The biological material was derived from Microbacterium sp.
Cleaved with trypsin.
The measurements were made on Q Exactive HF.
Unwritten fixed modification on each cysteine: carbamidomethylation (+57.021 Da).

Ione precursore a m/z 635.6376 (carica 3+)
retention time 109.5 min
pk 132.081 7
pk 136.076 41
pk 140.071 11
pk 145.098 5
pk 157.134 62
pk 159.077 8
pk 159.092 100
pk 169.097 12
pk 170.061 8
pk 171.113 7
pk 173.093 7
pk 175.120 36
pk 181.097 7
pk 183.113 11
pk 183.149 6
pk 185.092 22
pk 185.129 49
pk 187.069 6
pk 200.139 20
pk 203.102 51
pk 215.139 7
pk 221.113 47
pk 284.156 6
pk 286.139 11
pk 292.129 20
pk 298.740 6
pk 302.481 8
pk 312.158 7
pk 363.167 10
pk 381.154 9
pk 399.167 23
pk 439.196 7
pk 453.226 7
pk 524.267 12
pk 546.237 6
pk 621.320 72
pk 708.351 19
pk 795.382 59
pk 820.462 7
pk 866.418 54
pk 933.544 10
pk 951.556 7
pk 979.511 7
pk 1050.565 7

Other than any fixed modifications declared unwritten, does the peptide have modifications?
No modification to report.

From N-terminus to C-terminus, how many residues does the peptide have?
Length: 16 residues.

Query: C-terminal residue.
Arginine, i.e. R.

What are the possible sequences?
ETWFYQAIASSPAMFR 99%

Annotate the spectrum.
imm(Y) 136.076
AI-28 internal 157.134
AS internal 159.077
imm(W) 159.092
PA internal 169.097
y1 175.120
SP internal 185.092
AI internal 185.129
a2 203.102
YQ internal 292.129
YQA internal 363.167
b3-18 399.167
FYQ internal 439.196
y3 453.226
y4 524.267
b4-18 546.237
y5 621.320
y6 708.351
y7 795.382
y8 866.418
y9 979.511